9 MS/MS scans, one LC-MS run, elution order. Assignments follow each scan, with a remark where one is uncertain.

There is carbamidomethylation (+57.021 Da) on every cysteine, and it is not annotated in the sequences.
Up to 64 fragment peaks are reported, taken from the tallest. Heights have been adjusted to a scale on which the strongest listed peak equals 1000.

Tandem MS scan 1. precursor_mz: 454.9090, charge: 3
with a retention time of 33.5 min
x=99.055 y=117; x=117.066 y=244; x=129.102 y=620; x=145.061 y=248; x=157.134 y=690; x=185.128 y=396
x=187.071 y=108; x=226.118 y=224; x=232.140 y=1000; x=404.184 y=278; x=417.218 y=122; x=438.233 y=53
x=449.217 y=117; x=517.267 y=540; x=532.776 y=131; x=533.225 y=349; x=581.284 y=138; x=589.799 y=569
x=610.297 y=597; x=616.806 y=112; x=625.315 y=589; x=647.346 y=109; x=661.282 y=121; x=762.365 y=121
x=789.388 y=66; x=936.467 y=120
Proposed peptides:
* LANKFKQEGN[Deamidated]GR (99%)
Chemical formula: C58H95N19O19 | Mass error: +0.0 ppm
Peak identities:
y2	232.140
a2	157.134
y11²⁺	625.315
y10²⁺	589.799
b2	185.128
y5	533.225
y4	404.184
y10-NH3²⁺	581.284
y9²⁺	532.776
y6	661.282
y8	936.467
y11-NH3²⁺	616.806
internal EG	187.071
y7	789.388

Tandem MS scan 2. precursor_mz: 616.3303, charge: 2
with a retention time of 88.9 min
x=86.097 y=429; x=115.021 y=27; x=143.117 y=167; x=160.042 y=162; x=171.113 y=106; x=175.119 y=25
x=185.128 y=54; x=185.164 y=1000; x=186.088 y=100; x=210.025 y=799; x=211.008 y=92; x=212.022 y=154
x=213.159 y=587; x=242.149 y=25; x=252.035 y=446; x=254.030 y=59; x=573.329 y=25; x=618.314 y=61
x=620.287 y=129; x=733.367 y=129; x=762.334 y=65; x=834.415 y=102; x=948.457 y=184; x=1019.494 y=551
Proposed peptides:
* VLANTLDQ[Deamidated]ATGK (85%)
* anything else (15%)
Chemical formula: C52H90N14O20 | Mass error: +0.4 ppm
Peak identities:
a2	185.164
b2	213.159
y10	1019.494
imm L/I	86.097
y9	948.457
y7	733.367
y6	620.287
y8	834.415
internal AN	186.088
internal LA	185.128

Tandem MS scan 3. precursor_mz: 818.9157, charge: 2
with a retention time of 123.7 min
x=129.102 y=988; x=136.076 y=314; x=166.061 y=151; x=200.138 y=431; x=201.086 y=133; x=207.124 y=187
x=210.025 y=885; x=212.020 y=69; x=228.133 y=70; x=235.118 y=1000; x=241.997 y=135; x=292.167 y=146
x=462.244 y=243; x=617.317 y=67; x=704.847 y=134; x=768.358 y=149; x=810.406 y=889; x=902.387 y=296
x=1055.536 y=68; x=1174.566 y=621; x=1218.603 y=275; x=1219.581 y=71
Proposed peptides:
* NLPHPIGYYYKAEA isolated at M+1 (85%)
* anything else (15%)
Chemical formula: C78H110N18O21
Peak identities:
y10	1174.566
a2	200.138
imm Y	136.076
b10	1218.603
b4	462.244
y12²⁺	704.847
y2-H2O	201.086
b2	228.133
b9	1055.536

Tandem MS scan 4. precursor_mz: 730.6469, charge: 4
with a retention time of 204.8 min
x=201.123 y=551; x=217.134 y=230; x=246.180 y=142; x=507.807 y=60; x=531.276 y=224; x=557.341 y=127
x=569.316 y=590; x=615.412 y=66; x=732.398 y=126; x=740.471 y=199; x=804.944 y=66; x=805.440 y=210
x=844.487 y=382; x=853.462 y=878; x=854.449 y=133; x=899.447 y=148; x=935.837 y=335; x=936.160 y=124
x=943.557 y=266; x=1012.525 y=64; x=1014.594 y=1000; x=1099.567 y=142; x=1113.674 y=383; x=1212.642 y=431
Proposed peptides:
* ISLGIKQLEDDPFSNFVAVNDKGAIVK isolated at M+2 (90%)
Chemical formula: C132H213N33O41
Peak identities:
y10	1014.594
y16²⁺	853.462
y16³⁺	569.316
b2	201.123
b11	1212.642
y11	1113.674
y8	844.487
y9	943.557
y15²⁺ iso1	805.440
b7	740.471
y2	246.180
y11²⁺	557.341
y15²⁺	804.944
y6	615.412
y10²⁺	507.807

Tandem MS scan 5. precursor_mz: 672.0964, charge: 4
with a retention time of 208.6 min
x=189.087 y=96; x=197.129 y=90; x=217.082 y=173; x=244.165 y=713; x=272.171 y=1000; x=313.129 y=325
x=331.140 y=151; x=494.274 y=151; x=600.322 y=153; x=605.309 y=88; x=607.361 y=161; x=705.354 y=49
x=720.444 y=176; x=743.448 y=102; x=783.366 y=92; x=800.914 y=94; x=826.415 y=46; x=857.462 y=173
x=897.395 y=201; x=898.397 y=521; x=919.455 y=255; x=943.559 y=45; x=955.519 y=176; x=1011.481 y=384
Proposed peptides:
* SEVEAMQPVLEQADALIDKGHLYK isolated at M+1 (60%)
* anything else (40%)
Peak identities:
y17²⁺	955.519
y15²⁺	857.462
b2	217.082
y5-NH3	600.322
a2	189.087
y14²⁺	800.914

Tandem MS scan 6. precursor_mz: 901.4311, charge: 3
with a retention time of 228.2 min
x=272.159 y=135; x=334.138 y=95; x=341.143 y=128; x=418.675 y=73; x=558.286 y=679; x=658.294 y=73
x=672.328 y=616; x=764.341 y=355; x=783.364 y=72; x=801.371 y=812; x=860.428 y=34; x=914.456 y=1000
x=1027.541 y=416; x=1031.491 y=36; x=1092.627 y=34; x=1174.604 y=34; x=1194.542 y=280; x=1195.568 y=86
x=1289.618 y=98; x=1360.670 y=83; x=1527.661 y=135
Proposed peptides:
* TAVEQEMNKYFADFLLENPNEAK isolated at M+1 (80%)
* TAVEQEM[Oxidation]NKFFADFLLENPNEAK isolated at M+1 (20%)
The fragments do not clearly separate these candidates.
Peak identities (top candidate):
y8	914.456
y7	801.371
y5	558.286
y6	672.328
y9	1027.541
b13²⁺	764.341
b10	1194.542
b3	272.159
b13	1527.661
internal ENP	341.143
y11	1289.618
internal FAD	334.138
y12	1360.670
b6	658.294
y7-H2O	783.364
b9	1031.491
y10	1174.604

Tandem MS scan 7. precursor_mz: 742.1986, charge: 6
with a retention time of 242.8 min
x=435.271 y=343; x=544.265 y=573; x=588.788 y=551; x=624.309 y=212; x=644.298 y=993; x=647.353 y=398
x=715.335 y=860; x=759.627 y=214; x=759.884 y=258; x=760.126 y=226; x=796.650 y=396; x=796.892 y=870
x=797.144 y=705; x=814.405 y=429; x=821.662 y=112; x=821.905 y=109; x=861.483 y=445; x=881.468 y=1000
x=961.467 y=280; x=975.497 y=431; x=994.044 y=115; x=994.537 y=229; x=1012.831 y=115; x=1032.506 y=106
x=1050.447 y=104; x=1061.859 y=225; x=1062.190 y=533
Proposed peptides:
* DLACLGFSADLVMQSFCHTAAYPKPIDVTTHHTLPDFIR isolated at M+3 (60%)
* anything else (40%)
Peak identities:
y15²⁺	881.468
y27³⁺ iso1	1062.190
y7	861.483
y25³⁺	975.497
y5	647.353
y3	435.271
y17²⁺ iso1	994.537
y27³⁺	1061.859
y17²⁺	994.044
b10	1050.447

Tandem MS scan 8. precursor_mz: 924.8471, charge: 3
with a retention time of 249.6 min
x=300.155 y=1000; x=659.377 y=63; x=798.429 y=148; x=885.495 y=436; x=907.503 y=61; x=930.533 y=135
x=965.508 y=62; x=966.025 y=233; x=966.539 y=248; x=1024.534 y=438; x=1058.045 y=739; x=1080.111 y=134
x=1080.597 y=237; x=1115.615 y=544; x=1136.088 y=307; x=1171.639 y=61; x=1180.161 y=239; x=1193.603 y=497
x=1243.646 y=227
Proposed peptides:
* ALDLQADLAFGSLTLDKLPIESAQLK isolated at M+2 (60%)
* anything else (40%)
Peak identities:
b3	300.155
y21²⁺	1115.615
y8	885.495
y17²⁺	930.533
y20²⁺	1080.111

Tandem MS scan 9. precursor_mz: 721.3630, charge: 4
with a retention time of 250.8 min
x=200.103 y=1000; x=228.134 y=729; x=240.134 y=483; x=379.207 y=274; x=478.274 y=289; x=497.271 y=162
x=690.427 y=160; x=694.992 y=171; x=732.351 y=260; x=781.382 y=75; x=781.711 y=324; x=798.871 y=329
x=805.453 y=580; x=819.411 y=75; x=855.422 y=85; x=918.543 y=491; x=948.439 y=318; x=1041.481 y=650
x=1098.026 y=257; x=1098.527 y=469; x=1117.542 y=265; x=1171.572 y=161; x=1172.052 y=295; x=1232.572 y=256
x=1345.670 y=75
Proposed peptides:
* AQLNLFLGEWLSHCLACGHELASVR isolated at M+1 (90%)
Chemical formula: C127H197N37O36S2
Peak identities:
b2	200.103
y18²⁺	1041.481
y19²⁺ iso1	1098.527
y14²⁺	798.871
y20³⁺ iso1	781.711
y16²⁺	948.439
y19³⁺	732.351
y19²⁺	1098.026
y20²⁺	1171.572
y15²⁺	855.422
b24-NH3²⁺	1345.670
y20³⁺	781.382

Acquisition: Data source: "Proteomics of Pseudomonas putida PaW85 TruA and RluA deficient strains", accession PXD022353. The origin of the sample is Pseudomonas putida KT2440. Digestion protease: trypsin. These spectra were measured on LTQ Orbitrap XL.